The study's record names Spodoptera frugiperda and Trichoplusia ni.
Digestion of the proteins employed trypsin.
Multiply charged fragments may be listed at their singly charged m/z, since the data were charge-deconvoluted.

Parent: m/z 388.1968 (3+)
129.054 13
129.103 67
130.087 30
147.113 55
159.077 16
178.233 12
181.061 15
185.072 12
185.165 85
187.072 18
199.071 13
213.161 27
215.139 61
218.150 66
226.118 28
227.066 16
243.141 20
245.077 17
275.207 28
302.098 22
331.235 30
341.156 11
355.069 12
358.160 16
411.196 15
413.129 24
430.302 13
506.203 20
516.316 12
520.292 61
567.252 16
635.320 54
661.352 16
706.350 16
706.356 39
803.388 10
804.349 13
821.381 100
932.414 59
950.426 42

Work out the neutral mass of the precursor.
It comes to 1161.569 Da, via (m/z − 1.00728) × 3.

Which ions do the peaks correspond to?
| m/z | ion |
|---|---|
| 147.11 | y1 +K |
| 275.21 | y2 +K |
| 520.29 | y4 +MN |
| 635.32 | y5 +D |
| 706.36 | y6 +A |
| 821.38 | y7 +D |
| 411.20 | y7++ |
| 950.43 | y8 +E |
| 213.16 | b2 +VL |
| 129.10 | y1-H2O |
| 130.09 | y1-NH3 |
| 804.35 | y7-NH3 |
| 932.41 | y8-H2O |
| 185.17 | a2 |
| 159.08 | internal DA-CO |
| 187.07 | internal DA |
| 227.07 | internal ED-H2O |
| 245.08 | internal ED |
| 302.10 | internal DAD |
| 358.16 | internal LED |

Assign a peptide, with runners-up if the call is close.
* VLEDADMNKK (near certain, 99%)

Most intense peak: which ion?
Peak m/z 821.381 -> y7: the last 7 residues (DADMNKK), charge 1+.

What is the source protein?
Endoplasmic reticulum chaperone BIP (SFRICE016243.2, A0A2H1WX17, Spodoptera frugiperda), residues 347 to 356; the same sequence is also encoded elsewhere (other genes: 3).